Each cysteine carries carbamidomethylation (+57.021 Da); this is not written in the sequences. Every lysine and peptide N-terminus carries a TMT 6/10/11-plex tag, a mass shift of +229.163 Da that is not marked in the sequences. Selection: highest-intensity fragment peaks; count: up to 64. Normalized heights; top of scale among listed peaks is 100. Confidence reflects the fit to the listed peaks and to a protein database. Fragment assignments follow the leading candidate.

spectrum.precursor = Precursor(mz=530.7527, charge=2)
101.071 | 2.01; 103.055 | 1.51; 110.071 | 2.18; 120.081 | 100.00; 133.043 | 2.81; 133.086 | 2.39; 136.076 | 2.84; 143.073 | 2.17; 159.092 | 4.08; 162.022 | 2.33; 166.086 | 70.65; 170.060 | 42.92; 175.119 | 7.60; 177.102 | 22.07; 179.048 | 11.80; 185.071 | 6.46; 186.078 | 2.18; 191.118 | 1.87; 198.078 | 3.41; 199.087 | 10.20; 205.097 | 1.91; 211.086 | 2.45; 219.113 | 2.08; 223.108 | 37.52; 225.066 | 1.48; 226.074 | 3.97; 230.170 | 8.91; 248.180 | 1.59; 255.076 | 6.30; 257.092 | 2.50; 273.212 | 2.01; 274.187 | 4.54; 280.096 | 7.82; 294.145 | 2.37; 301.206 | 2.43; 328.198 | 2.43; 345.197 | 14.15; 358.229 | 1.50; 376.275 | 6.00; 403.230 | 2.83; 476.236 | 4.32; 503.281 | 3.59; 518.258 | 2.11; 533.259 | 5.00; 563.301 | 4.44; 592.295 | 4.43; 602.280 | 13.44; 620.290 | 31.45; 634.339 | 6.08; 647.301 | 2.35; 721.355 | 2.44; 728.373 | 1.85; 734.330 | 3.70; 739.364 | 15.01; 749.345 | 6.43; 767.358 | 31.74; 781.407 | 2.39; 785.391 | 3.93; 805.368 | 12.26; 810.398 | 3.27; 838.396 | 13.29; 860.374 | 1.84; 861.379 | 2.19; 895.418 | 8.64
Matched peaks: 166.086 -> y1 +F, 223.108 -> y2 +G, 294.145 -> y3 +A, 345.197 -> b1 +D, 476.236 -> b2 +M, 533.259 -> b3 +G, 620.290 -> b4 +S, 767.358 -> b5 +F, 838.396 -> b6 +A, 895.418 -> b7 +G, 205.097 -> y2-18, 602.280 -> b4-18, 749.345 -> b5-18, 592.295 -> a4, 739.364 -> a5, 810.398 -> a6, 191.118 -> internal FA-28, 219.113 -> internal FA, 120.081 -> imm. F, 230.170 -> cleaved tag
Best candidate: DMGSFAGF (high, 99%)
Modifications: only the fixed ones
Formula: C45[13C]4H70N9[15N]O14S
Backbone bonds with an ion: 7 of 7
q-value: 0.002

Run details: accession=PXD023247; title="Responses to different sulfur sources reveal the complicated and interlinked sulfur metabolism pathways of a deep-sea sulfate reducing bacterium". The sample derives from Oceanidesulfovibrio marinus. Digest: trypsin. MS instrument: Q Exactive Plus | fragmentation: HCD.